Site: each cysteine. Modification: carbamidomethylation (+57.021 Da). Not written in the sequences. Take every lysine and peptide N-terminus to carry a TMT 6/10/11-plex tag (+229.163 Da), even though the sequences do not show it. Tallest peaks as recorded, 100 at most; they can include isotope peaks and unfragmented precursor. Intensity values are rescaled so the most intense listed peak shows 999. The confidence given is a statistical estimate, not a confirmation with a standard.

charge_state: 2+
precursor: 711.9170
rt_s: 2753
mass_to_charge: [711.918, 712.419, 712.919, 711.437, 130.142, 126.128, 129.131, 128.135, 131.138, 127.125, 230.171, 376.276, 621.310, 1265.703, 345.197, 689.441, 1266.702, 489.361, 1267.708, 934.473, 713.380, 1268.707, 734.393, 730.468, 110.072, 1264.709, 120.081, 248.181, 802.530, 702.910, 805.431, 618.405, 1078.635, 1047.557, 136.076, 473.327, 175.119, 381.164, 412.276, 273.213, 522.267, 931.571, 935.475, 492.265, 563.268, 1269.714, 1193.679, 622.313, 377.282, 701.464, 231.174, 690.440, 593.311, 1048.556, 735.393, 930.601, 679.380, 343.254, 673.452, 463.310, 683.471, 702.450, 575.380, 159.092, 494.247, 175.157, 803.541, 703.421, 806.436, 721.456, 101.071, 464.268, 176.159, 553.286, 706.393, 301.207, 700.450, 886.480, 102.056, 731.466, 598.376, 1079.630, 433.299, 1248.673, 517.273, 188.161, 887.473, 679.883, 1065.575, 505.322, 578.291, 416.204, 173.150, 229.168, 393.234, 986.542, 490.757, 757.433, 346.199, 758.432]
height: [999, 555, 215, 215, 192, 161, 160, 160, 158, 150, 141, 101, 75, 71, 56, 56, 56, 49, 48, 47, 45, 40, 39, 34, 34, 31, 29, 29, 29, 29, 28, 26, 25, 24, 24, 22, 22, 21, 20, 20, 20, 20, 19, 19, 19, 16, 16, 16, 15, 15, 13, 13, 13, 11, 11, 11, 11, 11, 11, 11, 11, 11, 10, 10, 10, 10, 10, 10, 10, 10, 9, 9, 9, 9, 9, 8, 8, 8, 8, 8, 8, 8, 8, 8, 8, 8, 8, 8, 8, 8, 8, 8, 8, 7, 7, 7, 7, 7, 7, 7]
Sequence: DFEIAELK 0.99
Chemical formula: C60[13C]8H109N11[15N]2O19
Bonds covered: 7 of 7
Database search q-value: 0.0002
Precursor neutral mass: 1421.819 Da
Stretches of unproven order: none
Matched peaks: 102.056 immonium E, 120.081 immonium F, 126.128 reporter ion, 127.125 reporter ion, 128.135 reporter ion, 129.131 reporter ion, 130.142 reporter ion, 131.138 reporter ion, 230.171 cleaved tag, 231.174 cleaved tag 13C, 345.197 b1, 346.199 b1 13C, 376.276 y1, 377.282 y1 13C, 464.268 a2, 489.361 y2, 492.265 b2, 593.311 a3, 618.405 y3, 621.310 b3, 622.313 b3 13C, 689.441 y4, 690.440 y4 13C, 702.910 prec-H2O++, 711.918 prec++, 712.419 prec++ 13C, 712.919 prec++ 13C2, 734.393 b4, 735.393 b4 13C, 802.530 y5, 805.431 b5, 806.436 b5 13C, 931.571 y6, 934.473 b6, 935.475 b6 13C, 1047.557 b7, 1048.556 b7 13C, 1078.635 y7, 1079.630 y7 13C

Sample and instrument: Sample origin: Rattus norvegicus. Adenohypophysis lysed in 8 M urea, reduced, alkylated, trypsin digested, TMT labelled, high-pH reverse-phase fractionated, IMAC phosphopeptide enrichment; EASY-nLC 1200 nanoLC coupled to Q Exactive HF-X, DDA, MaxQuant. Recorded for this sample: material: adenohypophysis; multiplexed conditions: negative control and GnRH (gonadorelin) treated. The peptides come from proteins digested with trypsin. The fragments were produced by HCD.